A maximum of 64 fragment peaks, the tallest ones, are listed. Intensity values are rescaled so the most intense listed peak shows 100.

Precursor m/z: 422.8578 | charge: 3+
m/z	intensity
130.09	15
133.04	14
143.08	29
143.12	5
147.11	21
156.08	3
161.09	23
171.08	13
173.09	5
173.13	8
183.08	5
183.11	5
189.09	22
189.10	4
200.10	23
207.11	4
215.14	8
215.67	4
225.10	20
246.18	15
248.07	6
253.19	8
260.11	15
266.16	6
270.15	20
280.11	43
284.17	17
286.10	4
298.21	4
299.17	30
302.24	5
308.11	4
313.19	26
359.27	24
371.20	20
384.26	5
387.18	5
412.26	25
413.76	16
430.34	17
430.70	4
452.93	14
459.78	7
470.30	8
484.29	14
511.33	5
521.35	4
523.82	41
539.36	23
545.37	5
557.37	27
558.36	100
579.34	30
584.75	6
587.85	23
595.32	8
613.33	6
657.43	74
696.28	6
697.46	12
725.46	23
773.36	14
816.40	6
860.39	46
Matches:
1. VC(cam)FSC(cam)ELSHK | 99%
PTMs: carbamidomethylation on C2 and carbamidomethylation on C5 | Calculated mass: 1265.5533 Da | Explained intensity: 20% | Bonds covered: 8 of 9 | From protein: Obscurin (Obscn, A2AAJ9) | Taxon: Mus musculus | Order not shown by the fragments: V1-C2
Peak annotations: 130.09 [y1-NH3], 133.04 [immonium C(cam)], 147.11 [y1], 260.11 [b2], 266.16 [y2-H2O], 284.17 [y2], 371.20 [y3], 387.18 [y6²⁺], 430.70 [y7²⁺], 484.29 [y4], 595.32 [y5-H2O], 613.33 [y5], 773.36 [y6], 860.39 [y7]

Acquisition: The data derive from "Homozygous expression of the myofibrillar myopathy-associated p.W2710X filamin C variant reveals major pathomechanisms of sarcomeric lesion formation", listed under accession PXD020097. The sample derives from Mus musculus. Sample details: material: soleus muscle fiber sarcoplasm, laser-microdissected; extract: tryptic digest. The peptides result from digestion with trypsin. Instrument = Q Exactive.